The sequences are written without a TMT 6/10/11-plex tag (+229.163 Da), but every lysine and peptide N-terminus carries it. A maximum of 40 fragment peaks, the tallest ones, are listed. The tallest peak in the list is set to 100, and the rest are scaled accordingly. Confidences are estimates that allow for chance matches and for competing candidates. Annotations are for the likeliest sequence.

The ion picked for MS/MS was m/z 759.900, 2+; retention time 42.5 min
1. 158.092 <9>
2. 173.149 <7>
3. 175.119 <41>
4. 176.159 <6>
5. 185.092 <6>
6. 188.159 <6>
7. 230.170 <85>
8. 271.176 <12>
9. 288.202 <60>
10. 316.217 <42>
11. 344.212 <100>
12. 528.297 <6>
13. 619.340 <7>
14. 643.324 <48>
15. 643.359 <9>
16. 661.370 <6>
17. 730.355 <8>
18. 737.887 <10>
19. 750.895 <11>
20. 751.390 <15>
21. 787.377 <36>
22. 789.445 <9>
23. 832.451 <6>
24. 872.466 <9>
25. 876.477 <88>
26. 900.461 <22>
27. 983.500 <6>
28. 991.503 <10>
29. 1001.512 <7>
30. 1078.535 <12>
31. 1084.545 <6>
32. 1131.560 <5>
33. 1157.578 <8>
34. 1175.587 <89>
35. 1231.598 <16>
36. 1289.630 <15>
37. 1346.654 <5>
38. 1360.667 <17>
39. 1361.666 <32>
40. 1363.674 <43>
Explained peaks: y1-NH3 (158.092) | y1 (175.119) | int PS (185.092) | cleaved tag (230.170) | y2-NH3 (271.176) | y2 (288.202) | a1 (316.217) | b1 (344.212) | b3 (528.297) | y5 (619.340) | b4 (643.324) | b5 (730.355) | prec-H2O++ (750.895) | prec-NH3++ (751.390) | b6 (787.377) | y7 (789.445) | a7 (872.466) | y8 (876.477) | b7 (900.461) | b8-H2O (983.500) | y9 (991.503) | b8 (1001.512) | y10 (1078.535) | b9-H2O (1084.545) | y11-H2O (1157.578) | y11 (1175.587) | b10 (1231.598)
Leading candidate: NPSDSGLTTELR [99%]
Modified residues: only the fixed ones
Elemental formula: C60[13C]4H108N17[15N]O24
Monoisotopic mass: 1517.7888 Da
Matched intensity: 82%
Backbone bonds with an ion: 10 of 11
Residues the ladder does not order: T9-E10

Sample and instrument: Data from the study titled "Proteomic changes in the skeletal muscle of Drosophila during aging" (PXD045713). Biological source: Drosophila melanogaster. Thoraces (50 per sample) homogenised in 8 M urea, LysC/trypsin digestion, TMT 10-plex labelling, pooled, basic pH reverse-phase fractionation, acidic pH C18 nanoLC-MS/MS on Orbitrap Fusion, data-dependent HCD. Experimental condition: run type: fraction series; strain: w1118; material: thorax (skeletal muscle), male; mixed conditions: age 1 week and 8 weeks; fraction: 5. Peptides were generated by digestion with trypsin. The mass spectrometer used was Orbitrap Fusion, with HCD as the fragmentation method.